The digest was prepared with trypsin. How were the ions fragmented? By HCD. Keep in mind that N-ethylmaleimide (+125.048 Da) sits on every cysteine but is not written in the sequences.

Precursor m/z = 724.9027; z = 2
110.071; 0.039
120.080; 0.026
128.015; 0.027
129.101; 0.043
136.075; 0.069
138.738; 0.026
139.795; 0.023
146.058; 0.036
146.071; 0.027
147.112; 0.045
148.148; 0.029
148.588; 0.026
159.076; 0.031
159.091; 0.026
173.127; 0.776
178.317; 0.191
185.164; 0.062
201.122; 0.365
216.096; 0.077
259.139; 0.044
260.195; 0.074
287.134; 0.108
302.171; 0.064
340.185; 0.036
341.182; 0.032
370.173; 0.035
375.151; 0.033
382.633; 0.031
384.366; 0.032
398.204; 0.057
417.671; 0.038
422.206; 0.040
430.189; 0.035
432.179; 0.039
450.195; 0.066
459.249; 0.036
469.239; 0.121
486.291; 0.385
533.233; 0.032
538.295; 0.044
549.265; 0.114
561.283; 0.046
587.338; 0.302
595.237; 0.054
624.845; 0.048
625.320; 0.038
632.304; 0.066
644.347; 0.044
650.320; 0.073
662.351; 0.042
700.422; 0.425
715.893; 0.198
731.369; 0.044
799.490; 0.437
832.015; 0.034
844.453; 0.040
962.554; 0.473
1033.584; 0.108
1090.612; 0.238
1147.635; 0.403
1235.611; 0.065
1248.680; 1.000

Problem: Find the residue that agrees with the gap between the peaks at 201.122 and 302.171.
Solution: A difference of 101.049 is observed; it matches threonine (T), residue mass 101.048.

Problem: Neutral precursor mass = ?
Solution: The m/z less the proton mass (1.00728), all multiplied by 2, is 1447.791 Da.

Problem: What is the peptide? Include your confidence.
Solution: TVTGGAYVITPELK
Confidence in the match: 99%

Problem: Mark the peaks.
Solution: {"129.10": "y1-H2O", "136.08": "imm. Y", "147.11": "y1", "159.08": "internal TG", "173.13": "a2", "201.12": "b2", "216.10": "internal TGG", "260.20": "y2", "287.13": "internal TGGA", "302.17": "b3", "340.19": "internal PEL", "341.18": "b4-H2O", "398.20": "b5-H2O", "469.24": "b6-H2O", "486.29": "y4", "587.34": "y5", "624.85": "y12(2+)", "632.30": "b7-H2O", "650.32": "b7", "700.42": "y6", "715.89": "precursor-H2O(2+)", "731.37": "b8-H2O", "799.49": "y7", "844.45": "b9-H2O", "962.55": "y8", "1033.58": "y9", "1090.61": "y10", "1147.64": "y11", "1248.68": "y12"}

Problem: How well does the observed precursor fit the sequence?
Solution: From the calculated m/z, 724.9034, an error of -1.0 ppm follows.